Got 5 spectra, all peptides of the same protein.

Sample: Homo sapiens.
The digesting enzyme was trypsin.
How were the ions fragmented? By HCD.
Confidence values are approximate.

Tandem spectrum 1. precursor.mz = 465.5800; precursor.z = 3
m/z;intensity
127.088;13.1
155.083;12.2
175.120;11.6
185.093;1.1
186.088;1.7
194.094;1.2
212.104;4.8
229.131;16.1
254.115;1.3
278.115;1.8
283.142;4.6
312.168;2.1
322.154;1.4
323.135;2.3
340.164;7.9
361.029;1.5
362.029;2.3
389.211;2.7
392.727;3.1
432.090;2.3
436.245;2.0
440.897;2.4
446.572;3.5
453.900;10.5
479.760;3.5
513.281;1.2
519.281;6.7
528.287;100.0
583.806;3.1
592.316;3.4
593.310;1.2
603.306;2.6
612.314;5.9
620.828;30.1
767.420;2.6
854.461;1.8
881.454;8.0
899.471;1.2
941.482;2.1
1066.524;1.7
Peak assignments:
y1 +R	175.12
y6^2	392.73
y7^2 +S	436.25
y8^2 +S	479.76
y9^2 +P	528.29
y10^2 +Q	592.32
y11^2 +G	620.83
y12^3 +P	446.57
b2 +GP	155.08
b3 +G	212.10
b4 +Q	340.16
y6-NH3	767.42
y7-NH3	854.46
y8-NH3	941.48
y9-H2O^2	519.28
y10-NH3^2	583.81
y11-NH3^2	612.31
b3-H2O	194.09
b4-H2O	322.15
b4-NH3	323.14
a2	127.09
a4	312.17
PS internal	185.09
GQ internal	186.09
PGQ internal	283.14
QRLD internal	513.28
Proposed peptide: GPGQPSSPQRLDR
Match confidence: confident, 99%
Other possibilities: -

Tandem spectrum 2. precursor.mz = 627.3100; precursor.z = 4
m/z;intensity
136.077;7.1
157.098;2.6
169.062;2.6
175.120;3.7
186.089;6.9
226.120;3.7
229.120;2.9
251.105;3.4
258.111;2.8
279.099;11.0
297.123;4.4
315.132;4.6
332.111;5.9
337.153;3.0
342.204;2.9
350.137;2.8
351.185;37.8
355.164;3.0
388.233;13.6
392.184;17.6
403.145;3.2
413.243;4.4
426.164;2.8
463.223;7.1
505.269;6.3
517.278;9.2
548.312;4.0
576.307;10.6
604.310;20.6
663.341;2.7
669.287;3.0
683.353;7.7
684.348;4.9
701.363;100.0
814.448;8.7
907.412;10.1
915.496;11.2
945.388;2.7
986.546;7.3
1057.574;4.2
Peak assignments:
y1 +R	175.12
y4 +GGV	388.23
y5 +E	517.28
y6 +S	604.31
y7 +P	701.36
y7^2	351.19
y8 +L	814.45
y9 +T	915.50
y11 +AA	1057.57
b2 +YD	279.10
b3 +I	392.18
b4 +L	505.27
b5 +A	576.31
b6 +S	663.34
b8 +ED	907.41
y7-H2O	683.35
a2	251.11
a5	548.31
GV internal	157.10
GQ internal	186.09
DI internal	229.12
QE internal	258.11
EGQ-H2O internal	297.12
EGQ internal	315.13
SED internal	332.11
DIL internal	342.20
DILA internal	413.24
Y immonium	136.08
Proposed peptide: YDILASEDVEGQEAATLPSEGGVR
Match confidence: confident, 99%
Other possibilities: -

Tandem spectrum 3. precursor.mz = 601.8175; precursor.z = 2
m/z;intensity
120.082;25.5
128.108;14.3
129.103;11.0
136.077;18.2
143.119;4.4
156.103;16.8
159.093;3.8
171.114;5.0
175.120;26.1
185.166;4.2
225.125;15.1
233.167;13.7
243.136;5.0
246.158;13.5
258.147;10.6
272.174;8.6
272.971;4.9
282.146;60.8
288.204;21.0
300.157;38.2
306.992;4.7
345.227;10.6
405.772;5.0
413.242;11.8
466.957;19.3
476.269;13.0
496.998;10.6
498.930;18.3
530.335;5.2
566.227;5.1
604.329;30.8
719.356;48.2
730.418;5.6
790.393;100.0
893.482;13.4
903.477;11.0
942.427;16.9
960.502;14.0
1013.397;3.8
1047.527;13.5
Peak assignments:
y1 +R	175.12
y2 +A	246.16
y3 +V	345.23
y4 +M	476.27
y5 +Q	604.33
y6 +D	719.36
y7 +A	790.39
y8 +L	903.48
y9 +G	960.50
y10 +S	1047.53
b1 +(+42.01)-L	156.10
b2 +S	243.14
b3 +G	300.16
b4 +L	413.24
b2-H2O	225.13
b3-H2O	282.15
a1	128.11
GL-CO internal	143.12
GL internal	171.11
SGL internal	258.15
Proposed peptide: (+42.01)-LSGLADQMVAR
Match confidence: confident, 99%
Other possibilities: -

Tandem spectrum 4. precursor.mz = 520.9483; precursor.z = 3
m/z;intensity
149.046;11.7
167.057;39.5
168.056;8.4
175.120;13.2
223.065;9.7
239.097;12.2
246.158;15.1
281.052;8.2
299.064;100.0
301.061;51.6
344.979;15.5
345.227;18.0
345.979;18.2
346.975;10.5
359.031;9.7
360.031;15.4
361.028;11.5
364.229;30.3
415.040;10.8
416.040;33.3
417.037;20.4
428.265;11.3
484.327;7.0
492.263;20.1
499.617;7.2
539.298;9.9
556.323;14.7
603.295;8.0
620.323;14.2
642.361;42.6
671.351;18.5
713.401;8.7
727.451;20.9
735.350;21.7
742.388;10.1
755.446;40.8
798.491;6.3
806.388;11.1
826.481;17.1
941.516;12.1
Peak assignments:
y1 +R	175.12
y2 +A	246.16
y3 +V	345.23
y4 +M(+15.99)	492.26
y5 +Q	620.32
y6 +D	735.35
y7 +A	806.39
b6	642.36
b7 +L	755.45
b8 +A	826.48
b9 +D	941.52
y4-CH4SO	428.27
y5-CH4SO	556.32
y5-NH3	603.30
y6-CH4SO	671.35
y7-CH4SO	742.39
a7	727.45
a8	798.49
p-CH4SO^3	499.62
Proposed peptide: LDRLSGLADQM(+15.99)VAR
Match confidence: confident, 99%
Other possibilities: -

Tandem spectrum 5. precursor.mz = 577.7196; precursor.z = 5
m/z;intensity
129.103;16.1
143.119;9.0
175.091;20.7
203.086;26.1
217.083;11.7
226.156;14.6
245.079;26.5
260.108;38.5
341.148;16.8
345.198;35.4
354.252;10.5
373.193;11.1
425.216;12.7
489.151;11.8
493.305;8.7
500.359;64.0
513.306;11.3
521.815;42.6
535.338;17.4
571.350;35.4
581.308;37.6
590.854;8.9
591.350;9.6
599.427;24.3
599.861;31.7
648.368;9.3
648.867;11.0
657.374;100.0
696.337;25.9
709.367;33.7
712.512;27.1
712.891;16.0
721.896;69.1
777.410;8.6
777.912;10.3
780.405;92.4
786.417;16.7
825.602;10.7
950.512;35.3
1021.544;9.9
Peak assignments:
y4	500.36
y5 +V	599.43
y6 +I	712.51
y7 +I	825.60
y9^2 +DE	535.34
b2 +PK	226.16
b8^2	493.31
b9^2 +G	521.82
b10^2 +V	571.35
b11^2 +G	599.86
b12^2 +D	657.37
b13^2 +E	721.90
b14^2 +E	786.42
y1-H2O	129.10
b9-NH3^2	513.31
b11-H2O^2	590.85
b11-NH3^2	591.35
b12-H2O^2	648.37
b12-NH3^2	648.87
b13-H2O^2	712.89
b14-H2O^2	777.41
b14-NH3^2	777.91
DE-CO internal	217.08
DE internal	245.08
PKK internal	354.25
DEED internal	489.15
Proposed peptide: PKRKVTFQGVGDEEDEDEIIVPKKK
Match confidence: confident, 99%
Other possibilities: -

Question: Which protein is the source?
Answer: CD2 antigen cytoplasmic tail-binding protein 2 (CD2BP2, O95400).

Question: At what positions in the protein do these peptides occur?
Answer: PKRKVTFQGVGDEEDEDEIIVPKKK (2-26), YDILASEDVEGQEAATLPSEGGVR (63-86), GPGQPSSPQRLDR (189-201), LDRLSGLADQMVAR (199-212), LSGLADQMVAR (202-212).

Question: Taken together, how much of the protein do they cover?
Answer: 73 of the 341 residues, or 21%.